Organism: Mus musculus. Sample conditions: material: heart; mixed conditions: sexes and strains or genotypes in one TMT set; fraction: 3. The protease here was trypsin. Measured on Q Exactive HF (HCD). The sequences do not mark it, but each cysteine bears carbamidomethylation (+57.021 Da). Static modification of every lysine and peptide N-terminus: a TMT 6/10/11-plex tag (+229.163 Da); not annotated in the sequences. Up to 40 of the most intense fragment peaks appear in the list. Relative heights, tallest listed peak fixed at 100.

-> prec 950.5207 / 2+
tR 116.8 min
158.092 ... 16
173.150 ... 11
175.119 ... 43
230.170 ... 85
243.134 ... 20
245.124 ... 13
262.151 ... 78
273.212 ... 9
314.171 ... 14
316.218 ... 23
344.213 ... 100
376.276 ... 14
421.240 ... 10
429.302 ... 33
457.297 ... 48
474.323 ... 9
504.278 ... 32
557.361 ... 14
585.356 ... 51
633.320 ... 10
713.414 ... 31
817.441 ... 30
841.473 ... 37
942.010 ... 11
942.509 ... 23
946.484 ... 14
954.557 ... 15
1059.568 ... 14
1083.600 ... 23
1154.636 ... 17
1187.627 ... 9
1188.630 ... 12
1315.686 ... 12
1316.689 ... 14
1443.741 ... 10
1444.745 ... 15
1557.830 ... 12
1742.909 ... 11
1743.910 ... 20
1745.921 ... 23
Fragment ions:
mz,ion
175.119,y1
262.151,y2
504.278,y4
633.320,y5
817.441,y7
946.484,y8
1059.568,y9
1187.627,y10
1315.686,y11
1443.741,y12
344.213,b1
457.297,b2
585.356,b3
713.414,b4
841.473,b5
954.557,b6
1083.600,b7
1154.636,b8
158.092,y1-NH3
245.124,y2-NH3
316.218,a1
429.302,a2
557.361,a3
942.010,precursor-NH3^2+
243.134,LE internal
314.171,LEA internal
230.170,tag ion
942.509,precursor-NH3^2+ 13C
1188.630,y10 13C
1316.689,y11 13C
1444.745,y12 13C
Candidate sequences:
- NLQQQLEALELESR [near certain]
PTMs: only the fixed ones
Monoisotopic mass: 1899.0264 Da
Mass error: +0.2 ppm
Backbone bonds with an ion: 12 of 13
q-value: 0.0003
From protein: Coiled-coil domain-containing protein 141 (Ccdc141, E9Q8Q6)
Residues: 867-880
Organism: Mus musculus
Precursor neutral mass: 1899.027 Da